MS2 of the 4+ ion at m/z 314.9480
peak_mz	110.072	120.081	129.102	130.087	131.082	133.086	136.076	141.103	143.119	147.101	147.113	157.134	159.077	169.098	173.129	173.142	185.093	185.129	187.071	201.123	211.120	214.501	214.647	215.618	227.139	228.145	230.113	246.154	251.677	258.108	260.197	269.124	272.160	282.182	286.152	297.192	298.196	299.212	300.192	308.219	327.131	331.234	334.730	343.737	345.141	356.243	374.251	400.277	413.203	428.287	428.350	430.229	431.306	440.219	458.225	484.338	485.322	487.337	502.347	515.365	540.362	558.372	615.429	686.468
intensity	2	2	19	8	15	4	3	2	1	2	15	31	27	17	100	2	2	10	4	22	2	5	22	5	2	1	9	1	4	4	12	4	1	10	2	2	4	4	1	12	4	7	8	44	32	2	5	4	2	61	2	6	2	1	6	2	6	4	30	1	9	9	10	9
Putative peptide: SAADIIALARKK (99%)
PTMs: none
Calculated mass: 1255.7612 Da
Precursor error: +1.3 ppm
Explained intensity: 41%
Cleavages seen: 9 of 11
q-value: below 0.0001
Order not fixed by the main ion series: S1-A2, R10-K11
Peak assignments:
  147.11 y1
  431.31 y3
  502.35 y4
  251.68 y4 2+
  615.43 y5
  308.22 y5 2+
  686.47 y6
  343.74 y6 2+
  400.28 y7 2+
  159.08 b2
  230.11 b3
  345.14 b4
  458.23 b5
  129.10 y1-H2O
  130.09 y1-NH3
  484.34 y4-H2O
  485.32 y4-NH3
  327.13 b4-H2O
  440.22 b5-H2O
  131.08 a2
  430.23 a5
  258.11 internal AAD
  356.24 internal ARK

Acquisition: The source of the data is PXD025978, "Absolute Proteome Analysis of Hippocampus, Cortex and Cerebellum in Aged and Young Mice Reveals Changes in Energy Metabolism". Sample: Mus musculus. enzyme=trypsin. Tandem mass spectra were obtained on Q Exactive HF by means of HCD fragmentation.